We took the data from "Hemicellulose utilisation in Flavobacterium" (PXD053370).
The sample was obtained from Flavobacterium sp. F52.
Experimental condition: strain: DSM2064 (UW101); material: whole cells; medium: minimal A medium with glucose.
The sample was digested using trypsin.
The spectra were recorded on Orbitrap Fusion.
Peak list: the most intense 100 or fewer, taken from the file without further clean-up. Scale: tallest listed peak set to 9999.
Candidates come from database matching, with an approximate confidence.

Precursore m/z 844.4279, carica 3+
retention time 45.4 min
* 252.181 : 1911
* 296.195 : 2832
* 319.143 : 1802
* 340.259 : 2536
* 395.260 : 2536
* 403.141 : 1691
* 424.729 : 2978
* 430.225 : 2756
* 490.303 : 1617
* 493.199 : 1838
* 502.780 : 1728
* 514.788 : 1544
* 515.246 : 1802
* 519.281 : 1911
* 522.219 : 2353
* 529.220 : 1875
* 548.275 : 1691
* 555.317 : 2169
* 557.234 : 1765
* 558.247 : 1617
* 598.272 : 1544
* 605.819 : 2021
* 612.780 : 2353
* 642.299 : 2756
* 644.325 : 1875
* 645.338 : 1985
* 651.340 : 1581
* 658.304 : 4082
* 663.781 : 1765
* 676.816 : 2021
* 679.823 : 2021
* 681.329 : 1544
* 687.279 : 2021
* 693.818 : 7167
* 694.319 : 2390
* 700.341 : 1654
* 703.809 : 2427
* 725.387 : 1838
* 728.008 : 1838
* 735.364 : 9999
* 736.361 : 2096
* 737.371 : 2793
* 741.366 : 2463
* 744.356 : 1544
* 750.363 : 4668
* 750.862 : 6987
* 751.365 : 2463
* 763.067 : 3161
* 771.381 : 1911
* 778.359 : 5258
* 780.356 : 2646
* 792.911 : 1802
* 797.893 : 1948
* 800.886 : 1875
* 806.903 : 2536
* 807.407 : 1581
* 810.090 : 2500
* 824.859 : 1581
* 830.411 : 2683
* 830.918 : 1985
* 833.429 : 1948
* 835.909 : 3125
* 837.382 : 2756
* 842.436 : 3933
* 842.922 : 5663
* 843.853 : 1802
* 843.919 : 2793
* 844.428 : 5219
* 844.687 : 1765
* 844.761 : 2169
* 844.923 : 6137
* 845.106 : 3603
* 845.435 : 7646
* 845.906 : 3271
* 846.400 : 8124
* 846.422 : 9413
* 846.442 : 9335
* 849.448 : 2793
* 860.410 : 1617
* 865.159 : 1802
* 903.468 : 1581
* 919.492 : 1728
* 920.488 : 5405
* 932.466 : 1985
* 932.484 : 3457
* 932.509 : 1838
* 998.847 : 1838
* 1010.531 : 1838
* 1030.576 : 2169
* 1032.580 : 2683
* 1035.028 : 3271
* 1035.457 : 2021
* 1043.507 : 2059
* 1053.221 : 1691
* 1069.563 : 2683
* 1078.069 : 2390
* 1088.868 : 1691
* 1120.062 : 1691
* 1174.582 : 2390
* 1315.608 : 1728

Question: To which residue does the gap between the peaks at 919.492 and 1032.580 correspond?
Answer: The gap amounts to 113.088; the matching residue is leucine or isoleucine (L/I) at residue mass 113.084.

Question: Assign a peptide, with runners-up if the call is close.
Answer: EGSEKIWPC(cam)DLALLALGFTGPEK
Certainty: 0.99

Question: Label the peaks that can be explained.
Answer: 430.225 y4 | 735.364 y7 | 424.729 y8²⁺ | 919.492 y9 | 1032.580 y10 | 403.141 b4 | 644.325 b6 | 830.411 b7 | 1315.608 b11 | 658.304 b11²⁺ | 693.818 b12²⁺ | 750.363 b13²⁺ | 806.903 b14²⁺ | 842.436 b15²⁺ | 741.366 b13-H2O²⁺ | 797.893 b14-H2O²⁺ | 833.429 b15-H2O²⁺ | 1120.062 b21-NH3²⁺ | 844.428 prec³⁺ | 694.319 b12²⁺+i | 736.361 y7+i | 750.862 b13²⁺+i | 751.365 b13²⁺+2i | 807.407 b14²⁺+i | 844.761 prec³⁺+i

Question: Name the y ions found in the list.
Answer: y4, y7, y8, y9 and y10.

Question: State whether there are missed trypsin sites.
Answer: After K5; 1 in total.

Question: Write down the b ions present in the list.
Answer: b4, b6, b7, b11, b12, b13, b14 and b15.

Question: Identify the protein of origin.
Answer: Glutamate synthase [NADPH] small chain (gltB_2, A0AAC9CZ13, Flavobacterium anhuiense), residues 386 to 408 (other genes whose proteins hold it: 2).